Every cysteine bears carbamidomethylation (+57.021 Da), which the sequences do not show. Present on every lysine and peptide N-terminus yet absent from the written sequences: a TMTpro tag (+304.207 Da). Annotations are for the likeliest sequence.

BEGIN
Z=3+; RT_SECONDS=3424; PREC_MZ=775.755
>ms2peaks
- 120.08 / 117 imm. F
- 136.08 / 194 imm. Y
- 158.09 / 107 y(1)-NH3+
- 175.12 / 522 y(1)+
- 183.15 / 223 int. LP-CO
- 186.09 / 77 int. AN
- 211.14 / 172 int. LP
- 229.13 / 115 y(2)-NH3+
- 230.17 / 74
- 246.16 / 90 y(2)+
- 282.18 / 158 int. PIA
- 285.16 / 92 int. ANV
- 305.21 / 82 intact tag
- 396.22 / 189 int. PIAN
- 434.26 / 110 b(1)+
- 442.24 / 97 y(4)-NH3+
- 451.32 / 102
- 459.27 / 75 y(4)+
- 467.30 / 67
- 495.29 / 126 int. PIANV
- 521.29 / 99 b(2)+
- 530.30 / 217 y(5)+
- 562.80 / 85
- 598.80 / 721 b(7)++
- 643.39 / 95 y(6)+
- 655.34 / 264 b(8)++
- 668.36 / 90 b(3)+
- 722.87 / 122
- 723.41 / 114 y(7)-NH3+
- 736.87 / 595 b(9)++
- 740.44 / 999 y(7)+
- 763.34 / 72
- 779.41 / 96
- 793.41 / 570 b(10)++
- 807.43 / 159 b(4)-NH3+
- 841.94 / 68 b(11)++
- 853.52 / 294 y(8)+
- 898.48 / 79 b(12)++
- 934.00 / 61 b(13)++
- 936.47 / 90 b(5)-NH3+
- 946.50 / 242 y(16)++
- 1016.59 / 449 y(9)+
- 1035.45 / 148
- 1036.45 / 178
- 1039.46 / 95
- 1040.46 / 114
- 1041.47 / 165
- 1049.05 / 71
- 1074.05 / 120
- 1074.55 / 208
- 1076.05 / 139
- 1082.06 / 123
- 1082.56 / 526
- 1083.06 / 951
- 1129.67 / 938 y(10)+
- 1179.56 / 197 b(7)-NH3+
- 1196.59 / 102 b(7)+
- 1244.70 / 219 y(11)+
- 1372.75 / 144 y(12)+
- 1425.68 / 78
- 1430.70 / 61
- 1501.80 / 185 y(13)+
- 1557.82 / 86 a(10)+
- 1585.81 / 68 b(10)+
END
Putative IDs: {"ESFREQDIYLPIANVAR": "secure"}
Elemental formula: C98[13C]7H166N26[15N]2O31; Calculated monoisotopic mass: 2324.2449 Da; Intensity explained: 73%; Backbone bonds with an ion: 15 of 16; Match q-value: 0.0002; Precursor neutral mass: 2324.243 Da; Order taken from the database: N14-V15

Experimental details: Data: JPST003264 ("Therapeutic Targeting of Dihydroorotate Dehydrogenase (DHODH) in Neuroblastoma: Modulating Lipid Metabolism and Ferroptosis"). Organism of origin: Homo sapiens. Recorded for this sample: strain: SK-N-BE(2)C; material: cells; medium: DMEM with 10% fetal bovine serum; mixed conditions: Regorafenib vs DMSO vehicle, DHODH shRNA knockdown vs LacZ control; fraction: fraction 7. Protease: trypsin. The fragmentation method was HCD, and the measurements were made on Orbitrap Fusion Lumos.